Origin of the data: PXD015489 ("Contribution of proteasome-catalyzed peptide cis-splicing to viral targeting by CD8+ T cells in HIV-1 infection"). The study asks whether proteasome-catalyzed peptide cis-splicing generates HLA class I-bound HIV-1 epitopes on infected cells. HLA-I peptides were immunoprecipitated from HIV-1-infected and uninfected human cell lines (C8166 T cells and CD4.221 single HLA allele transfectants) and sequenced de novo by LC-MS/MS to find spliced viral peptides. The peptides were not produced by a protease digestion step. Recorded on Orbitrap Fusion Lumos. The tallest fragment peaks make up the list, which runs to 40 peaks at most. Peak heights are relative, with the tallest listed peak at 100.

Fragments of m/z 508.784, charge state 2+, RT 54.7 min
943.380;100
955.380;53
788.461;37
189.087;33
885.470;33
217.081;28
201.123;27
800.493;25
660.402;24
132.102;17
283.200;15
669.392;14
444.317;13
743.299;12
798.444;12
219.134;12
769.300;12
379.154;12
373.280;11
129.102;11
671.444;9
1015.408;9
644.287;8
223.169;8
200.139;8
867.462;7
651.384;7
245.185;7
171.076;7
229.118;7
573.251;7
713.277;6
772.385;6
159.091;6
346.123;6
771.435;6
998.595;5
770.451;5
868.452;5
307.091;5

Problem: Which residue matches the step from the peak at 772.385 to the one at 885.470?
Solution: The distance between the peaks is 113.085, which fits the residue mass of leucine or isoleucine (L/I), 113.084.

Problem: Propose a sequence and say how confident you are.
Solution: SEENLAKLI (99%)

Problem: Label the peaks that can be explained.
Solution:
y1 132.10
a2 189.09
b2 217.08
y2 245.19
b3 346.12
y3 373.28
y4 444.32
b5 573.25
b6 644.29
y6 671.44
b7 772.39
y7 800.49
b8-H2O 867.46
b8 885.47